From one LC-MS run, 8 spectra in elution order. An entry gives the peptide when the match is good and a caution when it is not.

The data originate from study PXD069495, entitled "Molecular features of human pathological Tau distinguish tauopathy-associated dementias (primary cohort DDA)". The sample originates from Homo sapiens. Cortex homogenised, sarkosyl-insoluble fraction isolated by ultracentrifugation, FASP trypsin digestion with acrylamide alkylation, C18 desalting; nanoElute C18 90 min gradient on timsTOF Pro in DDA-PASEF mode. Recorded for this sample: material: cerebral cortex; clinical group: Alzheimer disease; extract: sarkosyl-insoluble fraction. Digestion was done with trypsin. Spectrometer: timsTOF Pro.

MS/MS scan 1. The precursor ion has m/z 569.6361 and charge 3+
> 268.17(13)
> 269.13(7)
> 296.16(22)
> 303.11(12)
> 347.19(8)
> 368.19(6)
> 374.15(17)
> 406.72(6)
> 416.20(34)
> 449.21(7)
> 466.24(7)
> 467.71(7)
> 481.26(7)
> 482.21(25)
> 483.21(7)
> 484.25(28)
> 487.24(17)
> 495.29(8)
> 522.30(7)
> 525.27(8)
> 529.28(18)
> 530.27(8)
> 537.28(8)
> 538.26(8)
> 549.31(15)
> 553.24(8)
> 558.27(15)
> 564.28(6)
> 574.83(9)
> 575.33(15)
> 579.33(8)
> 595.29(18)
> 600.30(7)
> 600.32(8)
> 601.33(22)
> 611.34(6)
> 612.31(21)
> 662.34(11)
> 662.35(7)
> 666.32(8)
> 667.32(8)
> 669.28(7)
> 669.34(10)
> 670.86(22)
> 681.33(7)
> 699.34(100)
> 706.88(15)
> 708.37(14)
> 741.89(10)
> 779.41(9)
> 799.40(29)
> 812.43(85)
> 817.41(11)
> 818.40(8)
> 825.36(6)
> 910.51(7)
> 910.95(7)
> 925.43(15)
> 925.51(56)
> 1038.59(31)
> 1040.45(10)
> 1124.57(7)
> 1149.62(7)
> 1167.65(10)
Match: (pyro)-ELAAC(pam)QLLISQHEAK, 75%
Peaks accounted for:
> 268.17(13) <a3>
> 269.13(7) <?>
> 296.16(22) <b3>
> 303.11(12) <int. C(pam)Q>
> 347.19(8) <y3>
> 368.19(6) <?>
> 374.15(17) <int. AC(pam)Q>
> 406.72(6) <y7++>
> 416.20(34) <int. C(pam)QL>
> 449.21(7) <?>
> 466.24(7) <y4-H2O>
> 467.71(7) <?>
> 481.26(7) <?>
> 482.21(25) <?>
> 483.21(7) <?>
> 484.25(28) <y4>
> 487.24(17) <?>
> 495.29(8) <?>
> 522.30(7) <?>
> 525.27(8) <?>
> 529.28(18) <int. C(pam)QLL>
> 530.27(8) <?>
> 537.28(8) <?>
> 538.26(8) <?>
> 549.31(15) <?>
> 553.24(8) <?>
> 558.27(15) <?>
> 564.28(6) <?>
> 574.83(9) <y10-H2O++>
> 575.33(15) <y10-NH3++>
> 579.33(8) <?>
> 595.29(18) <y5-NH3>
> 600.30(7) <?>
> 600.32(8) <?>
> 601.33(22) <?>
> 611.34(6) <?>
> 612.31(21) <y5>
> 662.34(11) <y11-NH3++>
> 662.35(7) <?>
> 666.32(8) <?>
> 667.32(8) <?>
> 669.28(7) <?>
> 669.34(10) <?>
> 670.86(22) <y11++>
> 681.33(7) <y6-H2O>
> 699.34(100) <y6>
> 706.88(15) <?>
> 708.37(14) <?>
> 741.89(10) <y13++>
> 779.41(9) <?>
> 799.40(29) <?>
> 812.43(85) <y7>
> 817.41(11) <?>
> 818.40(8) <?>
> 825.36(6) <?>
> 910.51(7) <?>
> 910.95(7) <?>
> 925.43(15) <?>
> 925.51(56) <y8>
> 1038.59(31) <y9>
> 1040.45(10) <?>
> 1124.57(7) <?>
> 1149.62(7) <y10-NH3>
> 1167.65(10) <?>

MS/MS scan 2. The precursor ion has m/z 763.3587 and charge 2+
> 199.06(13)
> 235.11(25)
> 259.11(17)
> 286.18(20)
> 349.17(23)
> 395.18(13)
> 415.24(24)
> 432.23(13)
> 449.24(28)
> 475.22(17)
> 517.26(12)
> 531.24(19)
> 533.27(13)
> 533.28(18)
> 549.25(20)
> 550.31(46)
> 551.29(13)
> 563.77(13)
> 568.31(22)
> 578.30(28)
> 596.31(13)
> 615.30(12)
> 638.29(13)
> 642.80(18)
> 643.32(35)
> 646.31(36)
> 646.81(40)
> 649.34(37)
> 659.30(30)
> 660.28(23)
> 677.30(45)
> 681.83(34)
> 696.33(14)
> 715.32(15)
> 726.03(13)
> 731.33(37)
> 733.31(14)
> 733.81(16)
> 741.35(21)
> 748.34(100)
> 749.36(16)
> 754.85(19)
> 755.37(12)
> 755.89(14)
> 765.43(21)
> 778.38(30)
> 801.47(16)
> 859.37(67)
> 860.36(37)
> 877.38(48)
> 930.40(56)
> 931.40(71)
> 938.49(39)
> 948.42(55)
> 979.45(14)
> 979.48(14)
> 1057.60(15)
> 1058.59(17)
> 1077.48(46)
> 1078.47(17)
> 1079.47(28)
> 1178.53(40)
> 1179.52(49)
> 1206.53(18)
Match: YALTFAE(-h2o)AQEAC(pam)R, 75%
Peaks accounted for:
> 199.06(13) <?>
> 235.11(25) <b2>
> 259.11(17) <?>
> 286.18(20) <int. ALT>
> 349.17(23) <y2>
> 395.18(13) <?>
> 415.24(24) <?>
> 432.23(13) <?>
> 449.24(28) <b4>
> 475.22(17) <?>
> 517.26(12) <?>
> 531.24(19) <y4-H2O>
> 533.27(13) <?>
> 533.28(18) <?>
> 549.25(20) <y4>
> 550.31(46) <?>
> 551.29(13) <?>
> 563.77(13) <?>
> 568.31(22) <a5>
> 578.30(28) <b5-H2O>
> 596.31(13) <b5>
> 615.30(12) <?>
> 638.29(13) <?>
> 642.80(18) <?>
> 643.32(35) <?>
> 646.31(36) <y11++>
> 646.81(40) <y11++ 13C>
> 649.34(37) <b6-H2O>
> 659.30(30) <y5-H2O>
> 660.28(23) <y5-NH3>
> 677.30(45) <y5>
> 681.83(34) <y12++>
> 696.33(14) <?>
> 715.32(15) <?>
> 726.03(13) <?>
> 731.33(37) <y6-NH3>
> 733.31(14) <?>
> 733.81(16) <?>
> 741.35(21) <?>
> 748.34(100) <y6>
> 749.36(16) <?>
> 754.85(19) <prec-NH3++>
> 755.37(12) <?>
> 755.89(14) <?>
> 765.43(21) <?>
> 778.38(30) <b7>
> 801.47(16) <?>
> 859.37(67) <y7>
> 860.36(37) <?>
> 877.38(48) <?>
> 930.40(56) <y8>
> 931.40(71) <?>
> 938.49(39) <?>
> 948.42(55) <?>
> 979.45(14) <?>
> 979.48(14) <?>
> 1057.60(15) <?>
> 1058.59(17) <?>
> 1077.48(46) <y9>
> 1078.47(17) <?>
> 1079.47(28) <?>
> 1178.53(40) <y10>
> 1179.52(49) <?>
> 1206.53(18) <?>

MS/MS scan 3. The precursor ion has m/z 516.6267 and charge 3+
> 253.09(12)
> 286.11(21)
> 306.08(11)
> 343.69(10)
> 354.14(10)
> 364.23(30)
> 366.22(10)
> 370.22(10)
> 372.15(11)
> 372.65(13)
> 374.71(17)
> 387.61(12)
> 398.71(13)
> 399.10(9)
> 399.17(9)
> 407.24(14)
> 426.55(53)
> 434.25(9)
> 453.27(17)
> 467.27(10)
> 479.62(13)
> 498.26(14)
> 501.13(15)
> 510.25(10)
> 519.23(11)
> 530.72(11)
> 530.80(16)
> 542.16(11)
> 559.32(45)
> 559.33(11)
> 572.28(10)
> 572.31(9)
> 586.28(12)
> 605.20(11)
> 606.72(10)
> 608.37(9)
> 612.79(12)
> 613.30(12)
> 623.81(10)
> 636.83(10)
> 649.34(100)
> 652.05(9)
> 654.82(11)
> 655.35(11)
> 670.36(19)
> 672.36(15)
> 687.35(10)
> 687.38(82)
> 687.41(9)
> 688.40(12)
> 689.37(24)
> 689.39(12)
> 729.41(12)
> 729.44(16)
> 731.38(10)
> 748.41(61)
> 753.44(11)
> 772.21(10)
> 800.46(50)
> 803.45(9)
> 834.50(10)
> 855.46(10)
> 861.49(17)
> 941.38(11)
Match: LHLGNNVLQSLPSR, 90%
Precursor error: +0.2 ppm
Specificity: one end was not made by the enzyme
Peaks accounted for:
> 253.09(12) <?>
> 286.11(21) <int. GNN>
> 306.08(11) <?>
> 343.69(10) <?>
> 354.14(10) <?>
> 364.23(30) <b3>
> 366.22(10) <?>
> 370.22(10) <?>
> 372.15(11) <?>
> 372.65(13) <?>
> 374.71(17) <b7++>
> 387.61(12) <?>
> 398.71(13) <?>
> 399.10(9) <?>
> 399.17(9) <?>
> 407.24(14) <?>
> 426.55(53) <?>
> 434.25(9) <?>
> 453.27(17) <?>
> 467.27(10) <?>
> 479.62(13) <?>
> 498.26(14) <?>
> 501.13(15) <?>
> 510.25(10) <?>
> 519.23(11) <?>
> 530.72(11) <?>
> 530.80(16) <?>
> 542.16(11) <?>
> 559.32(45) <y5>
> 559.33(11) <?>
> 572.28(10) <?>
> 572.31(9) <?>
> 586.28(12) <?>
> 605.20(11) <?>
> 606.72(10) <?>
> 608.37(9) <?>
> 612.79(12) <?>
> 613.30(12) <?>
> 623.81(10) <?>
> 636.83(10) <?>
> 649.34(100) <b6>
> 652.05(9) <?>
> 654.82(11) <?>
> 655.35(11) <?>
> 670.36(19) <y6-NH3>
> 672.36(15) <?>
> 687.35(10) <?>
> 687.38(82) <y6>
> 687.41(9) <?>
> 688.40(12) <?>
> 689.37(24) <?>
> 689.39(12) <?>
> 729.41(12) <?>
> 729.44(16) <?>
> 731.38(10) <b7-NH3>
> 748.41(61) <b7>
> 753.44(11) <?>
> 772.21(10) <?>
> 800.46(50) <y7>
> 803.45(9) <?>
> 834.50(10) <?>
> 855.46(10) <?>
> 861.49(17) <b8>
> 941.38(11) <?>

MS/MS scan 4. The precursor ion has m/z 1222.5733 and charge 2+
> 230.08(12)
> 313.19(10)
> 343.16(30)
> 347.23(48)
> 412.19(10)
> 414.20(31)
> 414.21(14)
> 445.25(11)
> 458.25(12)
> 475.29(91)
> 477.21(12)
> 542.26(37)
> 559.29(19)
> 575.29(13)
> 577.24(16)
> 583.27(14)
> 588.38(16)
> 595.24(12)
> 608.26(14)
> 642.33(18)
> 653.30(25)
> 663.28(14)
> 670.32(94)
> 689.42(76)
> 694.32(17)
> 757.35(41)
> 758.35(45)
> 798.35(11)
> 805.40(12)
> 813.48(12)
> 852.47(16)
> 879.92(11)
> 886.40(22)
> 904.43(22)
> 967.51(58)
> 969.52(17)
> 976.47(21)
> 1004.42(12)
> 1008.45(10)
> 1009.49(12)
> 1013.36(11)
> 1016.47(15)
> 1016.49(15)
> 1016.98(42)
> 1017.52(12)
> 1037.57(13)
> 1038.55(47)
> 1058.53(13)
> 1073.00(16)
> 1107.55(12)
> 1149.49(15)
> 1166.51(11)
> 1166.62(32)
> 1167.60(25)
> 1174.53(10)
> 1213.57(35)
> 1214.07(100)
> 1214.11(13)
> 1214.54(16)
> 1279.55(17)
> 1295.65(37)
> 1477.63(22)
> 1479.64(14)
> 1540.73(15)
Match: DNLAQQSFNMEQAN(deam)YTIQSLK, 98%
Precursor error: -0.2 ppm
Peaks accounted for:
> 230.08(12) <?>
> 313.19(10) <int. LAQ>
> 343.16(30) <b3>
> 347.23(48) <y3>
> 412.19(10) <?>
> 414.20(31) <b4>
> 414.21(14) <?>
> 445.25(11) <?>
> 458.25(12) <y4-NH3>
> 475.29(91) <y4>
> 477.21(12) <?>
> 542.26(37) <b5>
> 559.29(19) <?>
> 575.29(13) <y10-NH3++>
> 577.24(16) <?>
> 583.27(14) <?>
> 588.38(16) <y5>
> 595.24(12) <?>
> 608.26(14) <?>
> 642.33(18) <?>
> 653.30(25) <?>
> 663.28(14) <?>
> 670.32(94) <b6>
> 689.42(76) <y6>
> 694.32(17) <?>
> 757.35(41) <b7>
> 758.35(45) <?>
> 798.35(11) <?>
> 805.40(12) <?>
> 813.48(12) <?>
> 852.47(16) <y7>
> 879.92(11) <?>
> 886.40(22) <b8-H2O>
> 904.43(22) <?>
> 967.51(58) <y8>
> 969.52(17) <?>
> 976.47(21) <?>
> 1004.42(12) <?>
> 1008.45(10) <?>
> 1009.49(12) <?>
> 1013.36(11) <?>
> 1016.47(15) <?>
> 1016.49(15) <?>
> 1016.98(42) <?>
> 1017.52(12) <?>
> 1037.57(13) <?>
> 1038.55(47) <y9>
> 1058.53(13) <?>
> 1073.00(16) <?>
> 1107.55(12) <?>
> 1149.49(15) <b10>
> 1166.51(11) <?>
> 1166.62(32) <y10>
> 1167.60(25) <?>
> 1174.53(10) <?>
> 1213.57(35) <prec-H2O++>
> 1214.07(100) <prec-NH3++>
> 1214.11(13) <?>
> 1214.54(16) <?>
> 1279.55(17) <?>
> 1295.65(37) <y11>
> 1477.63(22) <b13>
> 1479.64(14) <?>
> 1540.73(15) <y13>

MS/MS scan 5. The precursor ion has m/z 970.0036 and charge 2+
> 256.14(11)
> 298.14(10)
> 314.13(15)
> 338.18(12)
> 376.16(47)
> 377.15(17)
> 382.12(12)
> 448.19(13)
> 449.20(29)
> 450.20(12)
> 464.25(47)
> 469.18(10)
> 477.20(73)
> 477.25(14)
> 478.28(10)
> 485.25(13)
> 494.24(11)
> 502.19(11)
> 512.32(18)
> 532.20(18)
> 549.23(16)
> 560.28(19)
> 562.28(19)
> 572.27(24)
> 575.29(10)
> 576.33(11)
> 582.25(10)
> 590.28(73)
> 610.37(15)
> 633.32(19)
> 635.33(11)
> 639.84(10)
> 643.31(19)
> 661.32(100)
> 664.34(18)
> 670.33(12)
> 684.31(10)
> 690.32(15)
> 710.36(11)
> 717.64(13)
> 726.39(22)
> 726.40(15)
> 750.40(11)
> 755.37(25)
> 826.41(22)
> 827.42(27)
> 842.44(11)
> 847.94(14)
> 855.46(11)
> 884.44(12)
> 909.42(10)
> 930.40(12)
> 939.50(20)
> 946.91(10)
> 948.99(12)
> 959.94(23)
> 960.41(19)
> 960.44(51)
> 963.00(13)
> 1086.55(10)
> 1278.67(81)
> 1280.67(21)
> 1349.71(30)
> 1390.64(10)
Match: TPDYIAPEIIAYQPYGK, 99%
Precursor error: +7.8 ppm
Specificity: one end was not made by the enzyme
Peaks accounted for:
> 256.14(11) <?>
> 298.14(10) <int. APE>
> 314.13(15) <b3>
> 338.18(12) <?>
> 376.16(47) <?>
> 377.15(17) <?>
> 382.12(12) <?>
> 448.19(13) <?>
> 449.20(29) <a4>
> 450.20(12) <?>
> 464.25(47) <y4>
> 469.18(10) <?>
> 477.20(73) <b4>
> 477.25(14) <?>
> 478.28(10) <?>
> 485.25(13) <?>
> 494.24(11) <?>
> 502.19(11) <?>
> 512.32(18) <?>
> 532.20(18) <?>
> 549.23(16) <?>
> 560.28(19) <?>
> 562.28(19) <?>
> 572.27(24) <b5-H2O>
> 575.29(10) <y5-NH3>
> 576.33(11) <?>
> 582.25(10) <?>
> 590.28(73) <b5>
> 610.37(15) <?>
> 633.32(19) <a6>
> 635.33(11) <?>
> 639.84(10) <y11++>
> 643.31(19) <b6-H2O>
> 661.32(100) <b6>
> 664.34(18) <?>
> 670.33(12) <?>
> 684.31(10) <?>
> 690.32(15) <?>
> 710.36(11) <?>
> 717.64(13) <?>
> 726.39(22) <?>
> 726.40(15) <?>
> 750.40(11) <?>
> 755.37(25) <y6>
> 826.41(22) <y7>
> 827.42(27) <?>
> 842.44(11) <?>
> 847.94(14) <?>
> 855.46(11) <?>
> 884.44(12) <?>
> 909.42(10) <?>
> 930.40(12) <?>
> 939.50(20) <y8>
> 946.91(10) <?>
> 948.99(12) <?>
> 959.94(23) <?>
> 960.41(19) <?>
> 960.44(51) <?>
> 963.00(13) <?>
> 1086.55(10) <?>
> 1278.67(81) <y11>
> 1280.67(21) <?>
> 1349.71(30) <y12>
> 1390.64(10) <?>

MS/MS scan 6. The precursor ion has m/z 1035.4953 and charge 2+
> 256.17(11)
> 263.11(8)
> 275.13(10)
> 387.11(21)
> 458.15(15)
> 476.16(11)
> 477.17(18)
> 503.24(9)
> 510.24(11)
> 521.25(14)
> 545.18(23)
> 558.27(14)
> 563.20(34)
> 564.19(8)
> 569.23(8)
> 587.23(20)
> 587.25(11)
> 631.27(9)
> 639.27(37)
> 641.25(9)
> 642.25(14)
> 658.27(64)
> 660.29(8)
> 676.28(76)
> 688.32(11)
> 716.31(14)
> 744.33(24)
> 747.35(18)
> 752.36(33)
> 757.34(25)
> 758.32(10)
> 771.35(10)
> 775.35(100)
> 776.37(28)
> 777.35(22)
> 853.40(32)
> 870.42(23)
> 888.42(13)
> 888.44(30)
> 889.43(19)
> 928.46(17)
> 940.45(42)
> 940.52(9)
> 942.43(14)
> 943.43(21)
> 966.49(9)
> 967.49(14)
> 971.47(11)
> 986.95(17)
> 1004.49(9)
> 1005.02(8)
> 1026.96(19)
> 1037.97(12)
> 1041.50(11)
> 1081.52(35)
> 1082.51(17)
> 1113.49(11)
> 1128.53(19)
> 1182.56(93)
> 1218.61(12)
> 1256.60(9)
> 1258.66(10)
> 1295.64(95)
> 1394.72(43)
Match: SDSDASLVITDLTLEDYGR, 99%
Precursor error: -1.9 ppm
Specificity: one end was not made by the enzyme
Peaks accounted for:
> 256.17(11) <?>
> 263.11(8) <?>
> 275.13(10) <?>
> 387.11(21) <b4-H2O>
> 458.15(15) <b5-H2O>
> 476.16(11) <b5>
> 477.17(18) <?>
> 503.24(9) <?>
> 510.24(11) <y4>
> 521.25(14) <?>
> 545.18(23) <b6-H2O>
> 558.27(14) <?>
> 563.20(34) <b6>
> 564.19(8) <?>
> 569.23(8) <?>
> 587.23(20) <?>
> 587.25(11) <?>
> 631.27(9) <?>
> 639.27(37) <y5>
> 641.25(9) <?>
> 642.25(14) <?>
> 658.27(64) <b7-H2O>
> 660.29(8) <?>
> 676.28(76) <b7>
> 688.32(11) <?>
> 716.31(14) <?>
> 744.33(24) <?>
> 747.35(18) <a8>
> 752.36(33) <y6>
> 757.34(25) <b8-H2O>
> 758.32(10) <?>
> 771.35(10) <?>
> 775.35(100) <b8>
> 776.37(28) <?>
> 777.35(22) <?>
> 853.40(32) <y7>
> 870.42(23) <b9-H2O>
> 888.42(13) <?>
> 888.44(30) <b9>
> 889.43(19) <?>
> 928.46(17) <?>
> 940.45(42) <?>
> 940.52(9) <?>
> 942.43(14) <?>
> 943.43(21) <?>
> 966.49(9) <y8>
> 967.49(14) <?>
> 971.47(11) <b10-H2O>
> 986.95(17) <?>
> 1004.49(9) <?>
> 1005.02(8) <?>
> 1026.96(19) <?>
> 1037.97(12) <?>
> 1041.50(11) <?>
> 1081.52(35) <y9>
> 1082.51(17) <?>
> 1113.49(11) <?>
> 1128.53(19) <?>
> 1182.56(93) <y10>
> 1218.61(12) <?>
> 1256.60(9) <?>
> 1258.66(10) <?>
> 1295.64(95) <y11>
> 1394.72(43) <y12>

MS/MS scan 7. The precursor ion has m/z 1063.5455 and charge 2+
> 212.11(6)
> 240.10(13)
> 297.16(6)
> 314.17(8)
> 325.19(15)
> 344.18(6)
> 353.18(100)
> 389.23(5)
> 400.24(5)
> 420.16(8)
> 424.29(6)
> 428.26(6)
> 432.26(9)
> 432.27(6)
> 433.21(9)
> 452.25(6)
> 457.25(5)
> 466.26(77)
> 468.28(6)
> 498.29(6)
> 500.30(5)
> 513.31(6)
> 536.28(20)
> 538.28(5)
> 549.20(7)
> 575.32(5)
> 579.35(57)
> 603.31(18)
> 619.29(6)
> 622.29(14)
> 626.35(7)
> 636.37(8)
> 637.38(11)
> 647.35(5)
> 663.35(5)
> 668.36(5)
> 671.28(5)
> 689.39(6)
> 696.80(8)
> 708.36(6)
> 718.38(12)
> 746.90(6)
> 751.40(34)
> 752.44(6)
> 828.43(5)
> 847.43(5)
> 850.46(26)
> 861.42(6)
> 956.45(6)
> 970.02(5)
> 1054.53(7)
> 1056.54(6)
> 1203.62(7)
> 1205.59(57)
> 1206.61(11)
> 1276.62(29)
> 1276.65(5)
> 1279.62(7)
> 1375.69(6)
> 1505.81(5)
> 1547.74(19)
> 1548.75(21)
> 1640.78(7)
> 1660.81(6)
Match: (fo)-PGGLLLGDVAPNFEANTTVGR, 90%
Precursor error: -1.9 ppm
Peaks accounted for:
> 212.11(6) <a3>
> 240.10(13) <b3>
> 297.16(6) <?>
> 314.17(8) <?>
> 325.19(15) <?>
> 344.18(6) <?>
> 353.18(100) <b4>
> 389.23(5) <?>
> 400.24(5) <?>
> 420.16(8) <?>
> 424.29(6) <?>
> 428.26(6) <?>
> 432.26(9) <y4>
> 432.27(6) <?>
> 433.21(9) <?>
> 452.25(6) <?>
> 457.25(5) <?>
> 466.26(77) <b5>
> 468.28(6) <?>
> 498.29(6) <?>
> 500.30(5) <?>
> 513.31(6) <?>
> 536.28(20) <?>
> 538.28(5) <?>
> 549.20(7) <?>
> 575.32(5) <?>
> 579.35(57) <b6>
> 603.31(18) <?>
> 619.29(6) <?>
> 622.29(14) <?>
> 626.35(7) <?>
> 636.37(8) <b7>
> 637.38(11) <?>
> 647.35(5) <y6>
> 663.35(5) <?>
> 668.36(5) <?>
> 671.28(5) <?>
> 689.39(6) <?>
> 696.80(8) <?>
> 708.36(6) <?>
> 718.38(12) <y7>
> 746.90(6) <?>
> 751.40(34) <b8>
> 752.44(6) <?>
> 828.43(5) <?>
> 847.43(5) <y8>
> 850.46(26) <b9>
> 861.42(6) <?>
> 956.45(6) <?>
> 970.02(5) <?>
> 1054.53(7) <prec-H2O++>
> 1056.54(6) <?>
> 1203.62(7) <?>
> 1205.59(57) <y11>
> 1206.61(11) <?>
> 1276.62(29) <y12>
> 1276.65(5) <?>
> 1279.62(7) <?>
> 1375.69(6) <y13>
> 1505.81(5) <?>
> 1547.74(19) <y15>
> 1548.75(21) <y15 13C>
> 1640.78(7) <?>
> 1660.81(6) <y16>

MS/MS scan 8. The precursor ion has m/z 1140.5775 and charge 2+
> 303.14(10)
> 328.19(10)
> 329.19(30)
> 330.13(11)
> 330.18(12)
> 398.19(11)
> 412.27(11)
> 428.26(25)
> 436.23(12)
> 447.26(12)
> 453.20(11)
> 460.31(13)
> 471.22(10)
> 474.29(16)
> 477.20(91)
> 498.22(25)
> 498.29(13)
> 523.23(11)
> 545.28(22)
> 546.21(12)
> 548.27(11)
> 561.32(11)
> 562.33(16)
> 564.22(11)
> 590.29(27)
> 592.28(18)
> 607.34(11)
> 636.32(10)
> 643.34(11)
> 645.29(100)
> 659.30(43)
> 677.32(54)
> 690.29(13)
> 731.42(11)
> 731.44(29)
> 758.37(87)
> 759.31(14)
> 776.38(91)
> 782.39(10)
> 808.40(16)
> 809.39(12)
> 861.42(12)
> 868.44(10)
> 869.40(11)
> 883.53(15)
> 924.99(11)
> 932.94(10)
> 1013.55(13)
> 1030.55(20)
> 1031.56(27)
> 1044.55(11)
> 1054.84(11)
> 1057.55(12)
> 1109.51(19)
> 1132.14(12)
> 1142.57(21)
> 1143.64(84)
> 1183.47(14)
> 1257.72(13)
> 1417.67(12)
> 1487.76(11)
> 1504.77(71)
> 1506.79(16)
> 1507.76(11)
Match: DDVFLSVPC(triox)ILGQNGISDLVK, 85%
Precursor error: +2.2 ppm
Peaks accounted for:
> 303.14(10) <?>
> 328.19(10) <int. DLV>
> 329.19(30) <?>
> 330.13(11) <b3>
> 330.18(12) <?>
> 398.19(11) <?>
> 412.27(11) <?>
> 428.26(25) <?>
> 436.23(12) <?>
> 447.26(12) <?>
> 453.20(11) <?>
> 460.31(13) <?>
> 471.22(10) <?>
> 474.29(16) <y4>
> 477.20(91) <b4>
> 498.22(25) <?>
> 498.29(13) <?>
> 523.23(11) <?>
> 545.28(22) <?>
> 546.21(12) <?>
> 548.27(11) <?>
> 561.32(11) <y5>
> 562.33(16) <?>
> 564.22(11) <?>
> 590.29(27) <b5>
> 592.28(18) <?>
> 607.34(11) <?>
> 636.32(10) <?>
> 643.34(11) <?>
> 645.29(100) <?>
> 659.30(43) <b6-H2O>
> 677.32(54) <b6>
> 690.29(13) <?>
> 731.42(11) <y7>
> 731.44(29) <?>
> 758.37(87) <b7-H2O>
> 759.31(14) <?>
> 776.38(91) <b7>
> 782.39(10) <?>
> 808.40(16) <?>
> 809.39(12) <?>
> 861.42(12) <?>
> 868.44(10) <?>
> 869.40(11) <?>
> 883.53(15) <?>
> 924.99(11) <?>
> 932.94(10) <?>
> 1013.55(13) <?>
> 1030.55(20) <y10>
> 1031.56(27) <?>
> 1044.55(11) <?>
> 1054.84(11) <?>
> 1057.55(12) <?>
> 1109.51(19) <?>
> 1132.14(12) <?>
> 1142.57(21) <?>
> 1143.64(84) <y11>
> 1183.47(14) <?>
> 1257.72(13) <?>
> 1417.67(12) <b13-H2O>
> 1487.76(11) <y14-NH3>
> 1504.77(71) <y14>
> 1506.79(16) <?>
> 1507.76(11) <?>